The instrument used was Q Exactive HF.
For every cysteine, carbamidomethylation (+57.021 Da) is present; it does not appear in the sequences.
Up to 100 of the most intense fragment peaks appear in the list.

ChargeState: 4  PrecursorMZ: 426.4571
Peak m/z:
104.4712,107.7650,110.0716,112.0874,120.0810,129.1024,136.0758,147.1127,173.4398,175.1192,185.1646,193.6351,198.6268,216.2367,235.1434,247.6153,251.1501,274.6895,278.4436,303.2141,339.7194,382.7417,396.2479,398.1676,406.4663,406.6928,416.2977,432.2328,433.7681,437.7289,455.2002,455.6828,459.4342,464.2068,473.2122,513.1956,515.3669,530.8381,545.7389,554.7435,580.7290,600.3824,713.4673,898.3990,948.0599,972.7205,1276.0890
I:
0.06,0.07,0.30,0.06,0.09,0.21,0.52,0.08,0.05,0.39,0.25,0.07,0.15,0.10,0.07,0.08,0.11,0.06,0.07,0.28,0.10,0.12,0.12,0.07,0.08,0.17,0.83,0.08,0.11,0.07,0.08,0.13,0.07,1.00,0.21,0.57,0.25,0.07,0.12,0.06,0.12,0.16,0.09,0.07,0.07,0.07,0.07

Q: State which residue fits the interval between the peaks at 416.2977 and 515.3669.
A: Here the gap is 99.0692, a match for valine (V) with its residue mass of 99.0684.

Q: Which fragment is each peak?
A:
175.12  y(1)
303.21  y(2)
416.30  y(3)
515.37  y(4)
339.72  y(5)^2
464.21  y(10)^3
247.62  b(3)^2
398.17  b(5)^2
455.68  b(6)^2
513.20  b(7)^2
396.25  b(3)-H3PO4
198.63  b(3)-H3PO4^2
406.69  b(6)-H3PO4^2
545.74  b(8)-H3PO4^2
112.09  Imm-R-NH3
136.08  Imm-Y

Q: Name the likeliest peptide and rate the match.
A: RRT[Phospho]WDDDYVLKR
Confidence: 99%